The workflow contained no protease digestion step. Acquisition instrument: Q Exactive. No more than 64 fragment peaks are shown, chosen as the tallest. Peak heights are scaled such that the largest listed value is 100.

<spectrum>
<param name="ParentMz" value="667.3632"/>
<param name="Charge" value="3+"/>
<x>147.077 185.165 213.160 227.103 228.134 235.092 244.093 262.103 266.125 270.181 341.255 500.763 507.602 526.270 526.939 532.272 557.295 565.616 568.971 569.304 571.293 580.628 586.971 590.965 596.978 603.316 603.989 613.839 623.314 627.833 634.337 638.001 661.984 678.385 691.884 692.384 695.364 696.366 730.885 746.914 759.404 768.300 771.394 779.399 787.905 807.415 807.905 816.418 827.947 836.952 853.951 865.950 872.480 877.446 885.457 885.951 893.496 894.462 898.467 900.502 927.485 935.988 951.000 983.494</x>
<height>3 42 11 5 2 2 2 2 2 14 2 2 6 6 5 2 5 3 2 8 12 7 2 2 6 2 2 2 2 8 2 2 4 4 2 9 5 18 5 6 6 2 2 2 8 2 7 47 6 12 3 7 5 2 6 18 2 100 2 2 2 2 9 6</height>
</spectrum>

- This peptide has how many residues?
  The peptide has 18 residues.

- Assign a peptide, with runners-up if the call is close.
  {"VIGVGNAFNKPQSRRELD": "99%"}

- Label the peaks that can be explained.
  [(532.272, "y4"), (500.763, "y8++"), (695.364, "y11++"), (730.885, "y12++"), (787.905, "y13++"), (816.418, "y14++"), (865.950, "y15++"), (894.462, "y16++"), (951.000, "y17++"), (634.337, "y17+++"), (213.160, "b2"), (270.181, "b3"), (885.457, "y7-H2O"), (983.494, "y8-NH3"), (779.399, "y13-NH3++"), (807.415, "y14-H2O++"), (807.905, "y14-NH3++"), (885.951, "y16-NH3++"), (185.165, "a2")]